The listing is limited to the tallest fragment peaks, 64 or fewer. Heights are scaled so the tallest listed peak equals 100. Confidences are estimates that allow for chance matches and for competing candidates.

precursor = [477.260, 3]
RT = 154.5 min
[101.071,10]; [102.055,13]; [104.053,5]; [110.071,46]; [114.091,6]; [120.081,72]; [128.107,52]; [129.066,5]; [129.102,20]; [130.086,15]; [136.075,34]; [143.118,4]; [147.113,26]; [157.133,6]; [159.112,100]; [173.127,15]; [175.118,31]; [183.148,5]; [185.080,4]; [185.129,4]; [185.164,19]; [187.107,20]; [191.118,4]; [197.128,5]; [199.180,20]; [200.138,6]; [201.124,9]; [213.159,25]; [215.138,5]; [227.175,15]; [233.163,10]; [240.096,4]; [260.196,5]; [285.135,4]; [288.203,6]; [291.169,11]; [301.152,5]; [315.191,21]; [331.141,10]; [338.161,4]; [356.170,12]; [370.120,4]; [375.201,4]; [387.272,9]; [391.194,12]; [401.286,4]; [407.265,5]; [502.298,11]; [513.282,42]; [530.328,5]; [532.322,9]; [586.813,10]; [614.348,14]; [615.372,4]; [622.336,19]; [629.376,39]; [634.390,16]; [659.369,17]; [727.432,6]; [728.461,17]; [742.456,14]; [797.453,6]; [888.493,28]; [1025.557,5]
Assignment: SVAFHC[Carbamidomethyl]LLDLVR
Match probability: 0.99
PTMs: carbamidomethylation on C6
Chemical formula: C64H104N18O17S
Monoisotopic mass: 1428.7548 Da
Organism: Homo sapiens
Order not fixed by the main ion series: S1-V2, L10-V11
Peak annotations:
[101.071,10] n/a; [102.055,13] n/a; [104.053,5] n/a; [110.071,46] H immonium; [114.091,6] n/a; [120.081,72] F immonium; [128.107,52] n/a; [129.066,5] n/a; [129.102,20] n/a; [130.086,15] n/a; [136.075,34] n/a; [143.118,4] n/a; [147.113,26] n/a; [157.133,6] n/a; [159.112,100] a(2); [173.127,15] n/a; [175.118,31] y(1); [183.148,5] n/a; [185.080,4] n/a; [185.129,4] n/a; [185.164,19] int LV-28; [187.107,20] b(2); [191.118,4] n/a; [197.128,5] n/a; [199.180,20] int LL-28; [200.138,6] n/a; [201.124,9] n/a; [213.159,25] int LV; [215.138,5] n/a; [227.175,15] int LL; [233.163,10] n/a; [240.096,4] n/a; [260.196,5] n/a; [285.135,4] int FH; [288.203,6] n/a; [291.169,11] n/a; [301.152,5] n/a; [315.191,21] n/a; [331.141,10] n/a; [338.161,4] n/a; [356.170,12] int AFH; [370.120,4] n/a; [375.201,4] n/a; [387.272,9] y(3); [391.194,12] n/a; [401.286,4] n/a; [407.265,5] n/a; [502.298,11] y(4); [513.282,42] y(8)^2; [530.328,5] n/a; [532.322,9] n/a; [586.813,10] y(9)^2; [614.348,14] n/a; [615.372,4] y(5); [622.336,19] y(10)^2; [629.376,39] n/a; [634.390,16] n/a; [659.369,17] n/a; [727.432,6] n/a; [728.461,17] y(6); [742.456,14] n/a; [797.453,6] n/a; [888.493,28] y(7); [1025.557,5] y(8)

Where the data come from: Organism: Homo sapiens. The study asks which proteins and pathways depend on ARID1A status in ovarian clear cell carcinoma cell lines. ARID1A wild-type OVCA429 cells with or without CRISPR knockout of ARID1A, and ARID1A-mutant OVISE cells with or without doxycycline-induced wild-type ARID1A expression, were compared by label-free proteomics in biological triplicates. Recorded for this sample: material: cultured cells; medium: RPMI 1640 with 10% fetal calf serum. MS2 fragmentation method: HCD.